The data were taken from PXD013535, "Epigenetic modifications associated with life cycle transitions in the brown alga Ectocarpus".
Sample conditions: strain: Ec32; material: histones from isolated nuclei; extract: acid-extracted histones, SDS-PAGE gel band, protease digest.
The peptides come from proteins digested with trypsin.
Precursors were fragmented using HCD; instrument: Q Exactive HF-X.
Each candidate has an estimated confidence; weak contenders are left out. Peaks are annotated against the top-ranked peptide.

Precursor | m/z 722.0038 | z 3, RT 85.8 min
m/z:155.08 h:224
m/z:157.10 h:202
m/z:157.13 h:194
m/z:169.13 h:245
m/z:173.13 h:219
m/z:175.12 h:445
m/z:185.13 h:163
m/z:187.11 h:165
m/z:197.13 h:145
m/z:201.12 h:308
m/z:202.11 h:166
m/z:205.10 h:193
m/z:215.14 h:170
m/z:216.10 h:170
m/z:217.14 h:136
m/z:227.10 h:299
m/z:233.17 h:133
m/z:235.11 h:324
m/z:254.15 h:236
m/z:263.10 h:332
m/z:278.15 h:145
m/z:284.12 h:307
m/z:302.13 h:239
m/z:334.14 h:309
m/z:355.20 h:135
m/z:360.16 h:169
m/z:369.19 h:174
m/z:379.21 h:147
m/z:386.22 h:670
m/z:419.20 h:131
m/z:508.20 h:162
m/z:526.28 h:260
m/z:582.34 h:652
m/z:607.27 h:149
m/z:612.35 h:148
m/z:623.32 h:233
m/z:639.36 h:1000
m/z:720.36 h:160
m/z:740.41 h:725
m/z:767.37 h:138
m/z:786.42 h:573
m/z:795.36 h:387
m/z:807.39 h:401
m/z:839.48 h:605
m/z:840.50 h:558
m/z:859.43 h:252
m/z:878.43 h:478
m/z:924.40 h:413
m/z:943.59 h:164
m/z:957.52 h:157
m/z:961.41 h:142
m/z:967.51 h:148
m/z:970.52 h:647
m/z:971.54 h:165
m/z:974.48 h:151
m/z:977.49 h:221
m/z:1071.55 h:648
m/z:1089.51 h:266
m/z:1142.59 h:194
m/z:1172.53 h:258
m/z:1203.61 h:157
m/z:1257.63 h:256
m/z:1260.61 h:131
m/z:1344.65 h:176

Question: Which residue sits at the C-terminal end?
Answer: The residue is lysine (K).

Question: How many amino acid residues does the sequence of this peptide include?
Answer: 20 residues long.

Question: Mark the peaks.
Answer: 278.15 -> y2, 508.20 -> y4, 607.27 -> y5, 720.36 -> y6, 807.39 -> y7, 878.43 -> y8, 977.49 -> y9, 1203.61 -> y11, 1260.61 -> y12, 767.37 -> y14(2+), 201.12 -> b2, 419.20 -> b4, 961.41 -> b9, 1089.51 -> y10-NH3, 355.20 -> b4-CH4SO, 173.13 -> a2

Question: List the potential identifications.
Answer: VTM[Oxidation]APDC[Carbamidomethyl]IGPEVASLVDDMK, probability 0.99
Probably co-isolated: VSDATMVTLFGFR/2 at m/z 722.37, with 175.12 -> y1, 187.11 -> b2, 302.13 -> b3, 379.21 -> y3, 526.28 -> y4, 639.36 -> y5, 740.41 -> y6, 839.48 -> y7, 970.52 -> y8, 1257.63 -> y11, 1344.65 -> y12